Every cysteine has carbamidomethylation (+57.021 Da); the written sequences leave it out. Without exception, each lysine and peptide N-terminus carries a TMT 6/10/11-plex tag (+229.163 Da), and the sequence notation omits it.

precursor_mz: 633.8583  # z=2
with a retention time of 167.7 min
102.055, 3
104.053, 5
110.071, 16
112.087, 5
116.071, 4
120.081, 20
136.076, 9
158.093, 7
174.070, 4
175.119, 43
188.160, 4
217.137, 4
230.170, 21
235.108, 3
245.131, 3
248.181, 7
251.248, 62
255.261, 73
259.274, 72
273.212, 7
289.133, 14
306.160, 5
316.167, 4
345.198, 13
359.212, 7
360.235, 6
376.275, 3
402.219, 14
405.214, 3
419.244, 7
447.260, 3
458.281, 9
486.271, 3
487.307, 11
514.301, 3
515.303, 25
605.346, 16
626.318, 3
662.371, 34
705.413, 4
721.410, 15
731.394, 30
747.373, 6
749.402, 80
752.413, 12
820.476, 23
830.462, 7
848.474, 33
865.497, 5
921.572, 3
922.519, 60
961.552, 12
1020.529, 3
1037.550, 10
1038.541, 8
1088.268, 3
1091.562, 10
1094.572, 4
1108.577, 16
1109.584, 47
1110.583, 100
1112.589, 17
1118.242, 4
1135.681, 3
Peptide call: DGLFSVIMR - 50%; alternatively DGLFSVLMR - 50%
The sequence fits with Ile and with Leu.
Labelled peaks for the first candidate:
imm. M	104.05
imm. R-NH3	112.09
imm. F	120.08
y1-NH3	158.09
y1	175.12
internal IM-CO	217.14
whole tag	230.17
internal FS	235.11
internal IM	245.13
y2-NH3	289.13
y2	306.16
b1	345.20
b2	402.22
internal GLFS	405.21
y3	419.24
internal LFSV	447.26
a3	487.31
b3	515.30
y5	605.35
b4	662.37
a5	721.41
b5-H2O	731.39
b5	749.40
y6	752.41
a6	820.48
b6-H2O	830.46
b6	848.47
y7	865.50
y8	922.52
b7	961.55

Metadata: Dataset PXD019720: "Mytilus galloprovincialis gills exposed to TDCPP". The sample was obtained from Mytilus galloprovincialis. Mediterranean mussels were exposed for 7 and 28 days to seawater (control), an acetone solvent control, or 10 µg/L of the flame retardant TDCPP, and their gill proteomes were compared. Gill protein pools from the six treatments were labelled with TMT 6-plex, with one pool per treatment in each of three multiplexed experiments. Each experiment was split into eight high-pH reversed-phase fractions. Conditions of this sample: run type: fraction series; material: gills; mixed conditions: control, solvent control (acetone) and TDCPP 10 µg/L at 7 and 28 days; extract: high pH reversed-phase peptide fraction; fraction: fraction 7. Peptides were produced with trypsin as the protease. Instrument: LTQ Orbitrap Elite.